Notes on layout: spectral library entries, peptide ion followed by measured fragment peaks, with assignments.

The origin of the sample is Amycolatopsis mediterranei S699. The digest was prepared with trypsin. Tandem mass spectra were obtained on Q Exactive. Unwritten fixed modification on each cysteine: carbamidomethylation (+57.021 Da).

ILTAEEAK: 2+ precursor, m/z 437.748
{69.070, 3%}
{70.066, 14%}
{72.081, 8%}
{74.061, 7%} <immonium T>
{84.045, 4%} <immonium E-H2O>
{84.081, 6%} <immonium K-NH3>
{86.097, 100%} <immonium L/I>
{88.040, 4%}
{101.071, 1%}
{102.055, 1%} <immonium E>
{110.071, 12%}
{120.081, 5%}
{129.102, 8%} <y1-H2O>
{130.087, 1%} <y1-NH3>
{136.076, 5%}
{143.081, 2%}
{143.118, 3%}
{147.113, 4%} <y1>
{158.092, 3%}
{171.076, 4%}
{173.092, 4%}
{173.128, 5%}
{175.118, 13%}
{181.097, 7%}
{187.107, 5%}
{187.144, 16%}
{189.087, 2%}
{195.088, 2%}
{199.180, 46%} <a2>
{208.107, 4%}
{208.259, 4%}
{209.091, 10%}
{215.138, 6%}
{218.150, 5%} <y2>
{227.176, 8%} <b2>
{244.166, 5%}
{284.197, 1%}
{322.187, 27%}
{326.182, 7%}
{330.170, 3%} <y3-NH3>
{338.181, 4%}
{373.205, 1%}
{382.725, 5%}
{430.697, 13%}
{478.240, 1%}
{515.285, 1%}
{523.294, 5%}
{538.256, 3%}
{539.209, 10%}
{547.273, 1%} <y5>
{549.276, 3%}
{559.232, 9%}
{594.338, 1%}
{635.279, 2%}
{648.315, 3%} <y6>
{649.320, 11%}
{650.324, 17%}
{651.354, 36%}
{653.285, 10%}
{662.344, 3%}
{739.347, 3%}
{745.397, 3%}
{763.405, 6%}
{764.429, 4%}
Posterior probability: 95%

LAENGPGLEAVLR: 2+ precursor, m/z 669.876
{102.055, 15%} <immonium E>
{110.071, 26%}
{120.081, 15%}
{129.102, 30%}
{136.076, 19%}
{147.113, 4%}
{155.082, 6%} <int. GP>
{157.134, 48%} <a2>
{167.093, 4%}
{171.113, 4%} <int. GL>
{175.119, 33%} <y1>
{178.052, 3%}
{185.093, 4%}
{185.128, 60%} <b2>
{201.087, 13%} <int. AE>
{204.133, 4%}
{210.025, 4%}
{226.082, 8%} <int. EN-H2O>
{235.119, 24%}
{244.093, 4%} <int. EN>
{256.145, 5%}
{274.130, 7%}
{288.203, 12%} <y2>
{309.119, 4%}
{314.170, 15%} <b3>
{315.127, 4%} <int. AEN>
{339.166, 5%}
{372.149, 4%} <int. AENG>
{387.272, 6%} <y3>
{403.188, 14%}
{420.149, 4%}
{427.757, 24%} <y8²⁺>
{452.254, 4%}
{458.308, 30%} <y4>
{504.279, 13%}
{552.804, 37%}
{587.352, 51%} <y5>
{595.811, 4%}
{630.255, 4%}
{660.853, 24%}
{700.433, 15%} <y6>
{757.455, 25%} <y7>
{833.378, 6%}
{842.462, 6%}
{845.481, 5%}
{854.509, 100%} <y8>
{908.956, 4%}
{911.532, 66%} <y9>
{918.502, 44%}
{919.489, 5%}
{974.521, 4%}
{1007.547, 7%}
{1008.540, 18%} <y10-NH3>
{1025.573, 49%} <y10>
{1104.581, 13%}
{1137.582, 18%} <y11-NH3>
{1154.624, 23%} <y11>
{1155.613, 5%}
{1201.612, 6%}
{1225.648, 6%} <y12>
Posterior probability: 99%